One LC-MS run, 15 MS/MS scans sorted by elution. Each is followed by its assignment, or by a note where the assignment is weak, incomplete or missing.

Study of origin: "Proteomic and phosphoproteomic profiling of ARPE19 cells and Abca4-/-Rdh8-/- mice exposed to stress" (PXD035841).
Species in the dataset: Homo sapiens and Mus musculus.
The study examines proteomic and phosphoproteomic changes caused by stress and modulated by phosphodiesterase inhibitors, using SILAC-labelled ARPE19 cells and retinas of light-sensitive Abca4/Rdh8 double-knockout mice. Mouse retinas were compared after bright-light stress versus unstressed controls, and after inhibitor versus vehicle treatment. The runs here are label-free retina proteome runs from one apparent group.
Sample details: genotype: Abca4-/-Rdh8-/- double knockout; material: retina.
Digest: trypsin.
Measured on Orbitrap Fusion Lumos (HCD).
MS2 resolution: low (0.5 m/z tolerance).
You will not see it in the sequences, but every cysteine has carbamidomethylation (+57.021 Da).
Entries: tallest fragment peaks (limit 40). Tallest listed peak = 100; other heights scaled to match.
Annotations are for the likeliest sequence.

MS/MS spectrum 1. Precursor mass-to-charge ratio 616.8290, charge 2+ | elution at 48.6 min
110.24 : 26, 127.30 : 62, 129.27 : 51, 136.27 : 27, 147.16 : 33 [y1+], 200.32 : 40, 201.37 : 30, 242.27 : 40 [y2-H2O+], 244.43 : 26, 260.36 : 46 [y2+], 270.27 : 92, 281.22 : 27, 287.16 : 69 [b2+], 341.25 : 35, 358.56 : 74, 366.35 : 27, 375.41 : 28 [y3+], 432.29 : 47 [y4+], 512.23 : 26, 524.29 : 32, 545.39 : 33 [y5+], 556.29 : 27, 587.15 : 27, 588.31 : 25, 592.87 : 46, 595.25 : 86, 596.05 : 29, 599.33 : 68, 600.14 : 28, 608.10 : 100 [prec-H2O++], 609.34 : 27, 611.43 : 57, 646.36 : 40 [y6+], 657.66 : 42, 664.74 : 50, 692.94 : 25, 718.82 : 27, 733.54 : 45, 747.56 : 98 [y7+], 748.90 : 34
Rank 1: DK[Carbamyl]AQTTLGDLK
Assignment confidence: 0.85
PTMs: carbamylation on K2; Error: +2.1 ppm; Intensity explained: 31%; Species: Mus musculus

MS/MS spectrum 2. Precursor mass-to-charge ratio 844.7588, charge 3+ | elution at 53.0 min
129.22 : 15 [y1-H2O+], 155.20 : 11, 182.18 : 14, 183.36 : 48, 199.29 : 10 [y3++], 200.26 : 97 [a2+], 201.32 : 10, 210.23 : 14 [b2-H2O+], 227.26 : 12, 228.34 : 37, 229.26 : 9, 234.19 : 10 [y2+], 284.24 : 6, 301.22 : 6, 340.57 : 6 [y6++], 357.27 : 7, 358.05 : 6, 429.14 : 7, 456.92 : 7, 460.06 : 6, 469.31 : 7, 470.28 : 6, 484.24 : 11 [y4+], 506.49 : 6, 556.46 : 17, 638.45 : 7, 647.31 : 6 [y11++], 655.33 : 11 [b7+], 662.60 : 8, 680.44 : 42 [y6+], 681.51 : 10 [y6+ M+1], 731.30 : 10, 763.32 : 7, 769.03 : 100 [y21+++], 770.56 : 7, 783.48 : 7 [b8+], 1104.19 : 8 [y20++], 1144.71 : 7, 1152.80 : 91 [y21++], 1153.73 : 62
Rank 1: QVPEGGSQVQEVLEDQKPVSYSK with an M+1 precursor
Assignment confidence: 0.80

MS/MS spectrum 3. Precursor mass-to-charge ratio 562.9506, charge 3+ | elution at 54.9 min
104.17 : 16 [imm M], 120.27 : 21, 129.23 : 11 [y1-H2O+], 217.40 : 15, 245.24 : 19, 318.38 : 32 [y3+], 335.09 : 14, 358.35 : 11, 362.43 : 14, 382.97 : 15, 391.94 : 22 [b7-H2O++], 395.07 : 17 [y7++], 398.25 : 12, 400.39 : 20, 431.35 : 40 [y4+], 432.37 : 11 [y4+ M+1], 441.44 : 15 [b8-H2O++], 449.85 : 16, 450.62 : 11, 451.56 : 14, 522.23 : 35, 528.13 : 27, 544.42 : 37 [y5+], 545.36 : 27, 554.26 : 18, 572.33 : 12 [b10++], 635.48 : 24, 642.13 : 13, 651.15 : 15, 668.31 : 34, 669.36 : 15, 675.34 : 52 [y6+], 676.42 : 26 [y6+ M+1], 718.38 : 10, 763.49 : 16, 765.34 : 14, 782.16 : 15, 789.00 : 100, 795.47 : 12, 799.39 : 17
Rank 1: Q[Deamidated]HSNSNMVIMLIGNK
Assignment confidence: 0.65
Alternative assignments: QHSNSN[Deamidated]MVIMLIGNK 0.10

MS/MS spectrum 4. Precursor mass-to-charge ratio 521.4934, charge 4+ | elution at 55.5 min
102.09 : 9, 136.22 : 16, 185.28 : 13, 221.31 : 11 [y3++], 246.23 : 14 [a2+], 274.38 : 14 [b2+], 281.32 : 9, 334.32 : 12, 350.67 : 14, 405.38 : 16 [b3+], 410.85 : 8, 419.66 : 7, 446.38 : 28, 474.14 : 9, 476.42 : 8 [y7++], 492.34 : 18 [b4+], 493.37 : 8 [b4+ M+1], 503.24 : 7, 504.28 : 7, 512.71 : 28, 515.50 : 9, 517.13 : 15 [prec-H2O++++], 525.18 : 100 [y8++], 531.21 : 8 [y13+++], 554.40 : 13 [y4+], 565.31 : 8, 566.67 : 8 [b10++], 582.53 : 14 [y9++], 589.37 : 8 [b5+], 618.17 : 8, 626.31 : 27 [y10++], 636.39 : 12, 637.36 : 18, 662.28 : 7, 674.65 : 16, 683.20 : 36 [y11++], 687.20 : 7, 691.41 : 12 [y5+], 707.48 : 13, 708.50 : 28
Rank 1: CLMSPENSDPLFHLEHR with an M+1 precursor
Assignment confidence: 0.65
Alternative assignments: CLMSPEN[Deamidated]SDPLFHLEHR 0.15

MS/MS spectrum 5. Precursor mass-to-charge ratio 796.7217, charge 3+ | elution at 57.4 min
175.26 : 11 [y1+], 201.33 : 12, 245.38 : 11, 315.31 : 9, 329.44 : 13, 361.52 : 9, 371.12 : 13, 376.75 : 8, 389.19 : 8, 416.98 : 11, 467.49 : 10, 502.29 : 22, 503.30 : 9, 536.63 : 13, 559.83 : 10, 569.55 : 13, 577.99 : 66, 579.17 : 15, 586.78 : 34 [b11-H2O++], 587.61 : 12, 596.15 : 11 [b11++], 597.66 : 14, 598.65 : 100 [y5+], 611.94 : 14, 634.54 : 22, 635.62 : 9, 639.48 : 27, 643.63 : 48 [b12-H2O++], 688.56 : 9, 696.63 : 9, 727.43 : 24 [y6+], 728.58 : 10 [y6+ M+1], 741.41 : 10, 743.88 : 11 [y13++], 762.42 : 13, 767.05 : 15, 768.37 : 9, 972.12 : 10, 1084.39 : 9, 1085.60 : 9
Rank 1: QHQDFSASSTTILDEEPIVNR with an M+1 precursor
Assignment confidence: 0.60

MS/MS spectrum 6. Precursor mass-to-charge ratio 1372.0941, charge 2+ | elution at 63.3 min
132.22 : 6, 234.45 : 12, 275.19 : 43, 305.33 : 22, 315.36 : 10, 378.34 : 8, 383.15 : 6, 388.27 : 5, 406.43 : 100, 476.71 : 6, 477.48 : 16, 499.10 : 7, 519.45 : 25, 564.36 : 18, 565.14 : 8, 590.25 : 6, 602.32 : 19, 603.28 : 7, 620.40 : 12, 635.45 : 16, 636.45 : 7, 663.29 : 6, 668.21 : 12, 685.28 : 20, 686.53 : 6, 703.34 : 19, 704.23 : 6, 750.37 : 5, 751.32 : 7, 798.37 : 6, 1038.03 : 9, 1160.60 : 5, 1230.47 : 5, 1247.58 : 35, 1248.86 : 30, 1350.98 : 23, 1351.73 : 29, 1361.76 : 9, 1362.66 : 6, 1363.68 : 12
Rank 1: no peptide assigned

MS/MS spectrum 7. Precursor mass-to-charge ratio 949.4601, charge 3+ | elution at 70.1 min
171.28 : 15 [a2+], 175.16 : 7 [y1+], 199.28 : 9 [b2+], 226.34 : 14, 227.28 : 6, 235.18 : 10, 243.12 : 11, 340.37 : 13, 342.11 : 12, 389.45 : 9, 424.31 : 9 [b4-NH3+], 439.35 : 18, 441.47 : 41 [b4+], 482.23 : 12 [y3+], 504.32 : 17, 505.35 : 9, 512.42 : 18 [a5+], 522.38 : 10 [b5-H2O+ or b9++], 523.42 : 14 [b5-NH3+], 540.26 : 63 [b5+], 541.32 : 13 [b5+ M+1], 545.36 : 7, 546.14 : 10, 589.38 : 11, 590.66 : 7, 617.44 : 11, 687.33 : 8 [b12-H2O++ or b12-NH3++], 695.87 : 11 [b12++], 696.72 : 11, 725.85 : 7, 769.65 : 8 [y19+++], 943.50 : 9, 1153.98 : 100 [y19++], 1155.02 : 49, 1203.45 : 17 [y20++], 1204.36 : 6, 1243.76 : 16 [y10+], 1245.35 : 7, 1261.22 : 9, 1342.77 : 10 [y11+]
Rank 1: TPQNVPYQDLPHLVNADGQYLFCR with an M+1 precursor
Assignment confidence: 0.50
Alternative assignments: TPQNVPYQ[Deamidated]DLPHLVNADGQYLFCR 0.25

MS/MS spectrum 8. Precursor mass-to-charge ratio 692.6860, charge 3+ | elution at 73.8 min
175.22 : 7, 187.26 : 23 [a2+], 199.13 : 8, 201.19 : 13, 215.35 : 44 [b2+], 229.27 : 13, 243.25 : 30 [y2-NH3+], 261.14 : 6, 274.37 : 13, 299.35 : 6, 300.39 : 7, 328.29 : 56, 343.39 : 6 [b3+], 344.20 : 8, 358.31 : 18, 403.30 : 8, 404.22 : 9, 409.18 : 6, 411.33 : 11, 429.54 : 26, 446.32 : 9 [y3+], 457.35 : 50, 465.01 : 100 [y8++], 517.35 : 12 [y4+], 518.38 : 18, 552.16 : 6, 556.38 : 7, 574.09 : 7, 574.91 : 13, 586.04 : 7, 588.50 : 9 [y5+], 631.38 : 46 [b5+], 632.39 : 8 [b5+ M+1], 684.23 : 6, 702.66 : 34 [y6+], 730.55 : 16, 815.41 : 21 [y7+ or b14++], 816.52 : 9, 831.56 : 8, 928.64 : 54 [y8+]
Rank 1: TIQQCCENILLNAAWLK with an M+1 precursor
Assignment confidence: 0.50
Alternative assignments: TIQ[Deamidated]QCCENILLNAAWLK 0.25; TIQQ[Deamidated]CCENILLNAAWLK 0.10

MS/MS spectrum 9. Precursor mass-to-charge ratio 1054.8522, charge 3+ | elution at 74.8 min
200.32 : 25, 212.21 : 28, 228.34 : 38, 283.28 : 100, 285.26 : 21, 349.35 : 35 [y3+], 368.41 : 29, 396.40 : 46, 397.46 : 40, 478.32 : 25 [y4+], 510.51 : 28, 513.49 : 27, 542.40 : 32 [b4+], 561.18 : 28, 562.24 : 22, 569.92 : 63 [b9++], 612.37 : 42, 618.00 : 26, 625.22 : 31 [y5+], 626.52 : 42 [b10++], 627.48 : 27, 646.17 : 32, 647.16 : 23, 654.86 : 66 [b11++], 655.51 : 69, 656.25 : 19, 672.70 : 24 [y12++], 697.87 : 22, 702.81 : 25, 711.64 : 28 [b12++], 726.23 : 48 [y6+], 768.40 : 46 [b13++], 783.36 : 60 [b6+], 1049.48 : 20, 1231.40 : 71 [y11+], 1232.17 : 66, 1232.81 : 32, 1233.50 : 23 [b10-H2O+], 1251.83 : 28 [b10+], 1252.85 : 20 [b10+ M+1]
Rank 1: FQEHLQLQNLGINPAN[Deamidated]IGFSTLTM[Oxidation]ESDK
Assignment confidence: 0.50
Alternative assignments: FQEHLQLQNLGINPANIGFSTLTM[Oxidation]ESDK with an M+1 precursor 0.30; FQEHLQLQNLGIN[Deamidated]PANIGFSTLTM[Oxidation]ESDK 0.10

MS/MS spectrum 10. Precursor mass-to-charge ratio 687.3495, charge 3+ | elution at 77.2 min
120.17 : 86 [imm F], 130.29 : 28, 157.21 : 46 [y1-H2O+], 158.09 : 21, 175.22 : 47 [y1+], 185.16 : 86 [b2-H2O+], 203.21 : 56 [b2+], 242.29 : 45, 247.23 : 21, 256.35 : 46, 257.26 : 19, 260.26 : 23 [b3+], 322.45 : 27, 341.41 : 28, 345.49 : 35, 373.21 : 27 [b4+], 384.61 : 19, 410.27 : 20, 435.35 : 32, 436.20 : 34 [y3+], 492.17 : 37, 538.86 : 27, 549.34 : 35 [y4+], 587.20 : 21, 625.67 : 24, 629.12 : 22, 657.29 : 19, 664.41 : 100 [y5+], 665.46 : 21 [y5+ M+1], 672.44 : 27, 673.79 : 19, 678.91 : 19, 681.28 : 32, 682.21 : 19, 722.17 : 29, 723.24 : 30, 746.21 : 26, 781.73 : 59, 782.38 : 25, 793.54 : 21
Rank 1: TTGIIETQFSFK[Carbamyl]DLNFR
Assignment confidence: 0.80

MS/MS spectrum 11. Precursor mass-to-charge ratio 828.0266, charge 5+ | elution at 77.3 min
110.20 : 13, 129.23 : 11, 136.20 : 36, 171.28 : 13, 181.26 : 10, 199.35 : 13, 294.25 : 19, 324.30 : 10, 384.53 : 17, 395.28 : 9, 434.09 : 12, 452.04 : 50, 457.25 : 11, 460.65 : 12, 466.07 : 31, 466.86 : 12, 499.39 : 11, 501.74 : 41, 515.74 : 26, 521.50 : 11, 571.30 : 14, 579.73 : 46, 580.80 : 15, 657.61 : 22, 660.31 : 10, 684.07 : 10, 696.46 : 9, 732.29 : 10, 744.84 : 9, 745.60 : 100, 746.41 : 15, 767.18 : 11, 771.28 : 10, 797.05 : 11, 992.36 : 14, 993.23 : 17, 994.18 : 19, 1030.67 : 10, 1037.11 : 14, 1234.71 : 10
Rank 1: none found

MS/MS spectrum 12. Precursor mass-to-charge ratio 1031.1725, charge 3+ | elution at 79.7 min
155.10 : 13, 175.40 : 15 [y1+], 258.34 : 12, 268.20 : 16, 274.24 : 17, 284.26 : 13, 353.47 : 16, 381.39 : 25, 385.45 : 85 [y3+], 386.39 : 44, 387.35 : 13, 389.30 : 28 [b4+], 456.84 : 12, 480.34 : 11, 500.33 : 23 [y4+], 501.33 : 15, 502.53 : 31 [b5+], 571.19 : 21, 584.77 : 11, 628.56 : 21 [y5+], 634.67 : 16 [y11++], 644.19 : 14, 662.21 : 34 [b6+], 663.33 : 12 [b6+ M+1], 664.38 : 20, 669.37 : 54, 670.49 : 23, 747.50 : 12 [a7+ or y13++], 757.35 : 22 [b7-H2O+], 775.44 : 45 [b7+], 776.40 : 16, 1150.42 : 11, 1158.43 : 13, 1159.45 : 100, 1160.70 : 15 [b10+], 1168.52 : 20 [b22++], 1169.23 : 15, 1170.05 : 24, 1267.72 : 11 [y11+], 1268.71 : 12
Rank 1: DSEGLCIPCQPGEPGLLVGQINQQDPLR with an M+1 precursor
Assignment confidence: 0.90
PTMs: only the fixed ones; Intensity explained: 42%; Species: Mus musculus

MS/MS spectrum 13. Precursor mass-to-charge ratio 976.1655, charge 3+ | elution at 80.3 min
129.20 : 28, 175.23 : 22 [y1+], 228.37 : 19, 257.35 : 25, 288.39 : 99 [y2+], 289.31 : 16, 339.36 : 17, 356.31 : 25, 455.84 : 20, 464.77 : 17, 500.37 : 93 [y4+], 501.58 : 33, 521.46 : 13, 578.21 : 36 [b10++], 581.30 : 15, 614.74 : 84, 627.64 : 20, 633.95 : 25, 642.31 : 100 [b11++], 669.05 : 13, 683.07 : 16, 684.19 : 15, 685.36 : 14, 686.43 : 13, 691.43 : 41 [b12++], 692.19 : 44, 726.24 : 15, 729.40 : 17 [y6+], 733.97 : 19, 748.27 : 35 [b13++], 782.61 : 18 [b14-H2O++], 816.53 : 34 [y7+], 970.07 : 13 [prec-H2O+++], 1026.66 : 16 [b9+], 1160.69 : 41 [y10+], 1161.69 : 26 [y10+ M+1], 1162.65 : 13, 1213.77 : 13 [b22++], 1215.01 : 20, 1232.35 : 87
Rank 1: KPTETQELVQQVLSLATQDSDNPDLR with an M+1 precursor
Assignment confidence: 0.65
Alternative assignments: KPTETQELVQQVLSLATQ[Deamidated]DSDNPDLR 0.10; KPTETQELVQ[Deamidated]QVLSLATQDSDNPDLR 0.05

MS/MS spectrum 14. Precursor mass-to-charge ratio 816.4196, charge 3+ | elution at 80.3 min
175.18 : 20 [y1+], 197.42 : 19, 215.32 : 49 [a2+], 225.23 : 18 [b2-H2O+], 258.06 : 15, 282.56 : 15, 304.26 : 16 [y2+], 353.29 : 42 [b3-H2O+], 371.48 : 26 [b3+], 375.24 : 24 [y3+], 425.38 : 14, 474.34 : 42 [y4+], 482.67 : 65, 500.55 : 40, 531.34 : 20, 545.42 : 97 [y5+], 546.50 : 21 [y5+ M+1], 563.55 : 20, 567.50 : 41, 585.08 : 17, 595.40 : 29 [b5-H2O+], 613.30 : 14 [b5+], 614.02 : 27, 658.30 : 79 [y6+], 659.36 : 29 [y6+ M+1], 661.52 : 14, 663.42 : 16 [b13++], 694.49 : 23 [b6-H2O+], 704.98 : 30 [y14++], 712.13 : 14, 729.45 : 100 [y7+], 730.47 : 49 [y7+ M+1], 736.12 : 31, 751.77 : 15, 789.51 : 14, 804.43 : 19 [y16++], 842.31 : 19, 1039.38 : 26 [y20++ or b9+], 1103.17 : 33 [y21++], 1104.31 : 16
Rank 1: ELQELVQAQAASGEELALAVAER with a sodium ion in place of a proton (+21.982 Da); the site is not settled
Assignment confidence: 0.90
Species: Mus musculus

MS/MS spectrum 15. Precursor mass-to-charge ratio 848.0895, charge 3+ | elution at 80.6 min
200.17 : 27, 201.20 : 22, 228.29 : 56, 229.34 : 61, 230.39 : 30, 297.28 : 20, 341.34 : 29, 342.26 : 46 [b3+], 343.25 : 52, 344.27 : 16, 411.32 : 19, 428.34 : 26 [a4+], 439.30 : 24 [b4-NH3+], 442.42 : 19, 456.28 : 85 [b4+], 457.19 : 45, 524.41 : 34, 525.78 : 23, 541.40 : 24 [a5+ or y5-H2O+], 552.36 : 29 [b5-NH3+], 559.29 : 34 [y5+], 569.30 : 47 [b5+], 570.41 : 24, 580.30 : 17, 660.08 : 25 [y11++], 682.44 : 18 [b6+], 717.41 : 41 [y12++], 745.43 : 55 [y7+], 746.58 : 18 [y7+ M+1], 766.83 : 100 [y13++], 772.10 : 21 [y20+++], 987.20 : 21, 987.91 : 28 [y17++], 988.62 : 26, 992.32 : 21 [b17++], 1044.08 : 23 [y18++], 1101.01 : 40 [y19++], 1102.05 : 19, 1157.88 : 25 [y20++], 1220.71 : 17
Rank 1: LDINLLDNVVN[Deamidated]CLYHGEGAQQR
Assignment confidence: 0.60